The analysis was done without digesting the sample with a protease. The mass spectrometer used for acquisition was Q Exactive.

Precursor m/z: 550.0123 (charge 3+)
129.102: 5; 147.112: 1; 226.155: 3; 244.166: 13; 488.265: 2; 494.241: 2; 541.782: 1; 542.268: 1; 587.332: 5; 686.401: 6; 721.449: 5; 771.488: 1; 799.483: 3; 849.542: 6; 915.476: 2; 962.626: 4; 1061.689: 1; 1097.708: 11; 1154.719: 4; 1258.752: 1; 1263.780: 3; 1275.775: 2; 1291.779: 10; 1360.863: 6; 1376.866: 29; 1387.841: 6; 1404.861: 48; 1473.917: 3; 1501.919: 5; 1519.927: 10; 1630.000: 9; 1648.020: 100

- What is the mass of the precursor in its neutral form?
  Mass (neutral) 1647.015 Da, computed as (m/z − 1.00728) × 3.

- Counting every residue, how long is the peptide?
  Residues: 14.

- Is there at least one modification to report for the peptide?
  Modifications to report: none.

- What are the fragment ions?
  prec 1648.020, b12 1404.861, a12 1376.866, y2 244.166, b11 1291.779, y7 849.542, b12-NH3 1387.841, b6 686.401, y6 721.449, b13 1501.919, y1-H2O 129.102, b5 587.332, y8 962.626, b10 1154.719, b7 799.483, a11 1263.780, y2-H2O 226.155, y13-H2O 1473.917, b4 488.265, y1 147.112, y9 1061.689, a7 771.488

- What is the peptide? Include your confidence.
  RMTVVVLKARHLPK (99%)

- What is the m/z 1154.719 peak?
  m/z 1154.719 represents b10, namely the first 10 residues (RMTVVVLKAR), charge 1+.